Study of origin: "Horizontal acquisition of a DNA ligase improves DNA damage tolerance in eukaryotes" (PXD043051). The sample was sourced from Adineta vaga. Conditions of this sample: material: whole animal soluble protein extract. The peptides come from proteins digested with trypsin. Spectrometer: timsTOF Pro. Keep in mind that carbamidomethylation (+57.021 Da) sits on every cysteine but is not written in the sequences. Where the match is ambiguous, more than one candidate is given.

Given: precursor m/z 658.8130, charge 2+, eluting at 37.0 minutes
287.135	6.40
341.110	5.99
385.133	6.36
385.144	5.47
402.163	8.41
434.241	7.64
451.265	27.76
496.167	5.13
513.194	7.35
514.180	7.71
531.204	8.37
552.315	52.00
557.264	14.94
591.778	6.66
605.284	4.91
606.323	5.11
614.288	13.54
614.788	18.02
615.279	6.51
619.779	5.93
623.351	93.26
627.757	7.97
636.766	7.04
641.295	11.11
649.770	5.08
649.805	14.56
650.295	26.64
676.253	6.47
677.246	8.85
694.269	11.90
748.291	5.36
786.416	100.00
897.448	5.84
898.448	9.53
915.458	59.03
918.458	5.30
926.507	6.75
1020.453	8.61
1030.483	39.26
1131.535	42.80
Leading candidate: ANTDEYATYIR, very strong
Molecular formula: C57H85N15O21
Monoisotopic mass: 1315.6044 Da
Intensity explained: 85%
Bonds covered: 7 of 10
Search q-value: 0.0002
Observed mass: 1315.611 Da
Order not shown by the fragments: A1-N2, Y9-R11
Interpreted peaks:
287.135,b3
385.133,b4-17
402.163,b4
434.241,y3-17
451.265,y3
513.194,b5-18
514.180,b5-17
531.204,b5
552.315,y4
557.264,y9-18^2+
606.323,y5-17
614.288,y10-18^2+
614.788,y10-18^2+ 13C
623.351,y5
649.805,p-18^2+
650.295,p-17^2+
676.253,b6-18
677.246,b6-17
694.269,b6
786.416,y6
897.448,y7-18
915.458,y7
1030.483,y8
1131.535,y9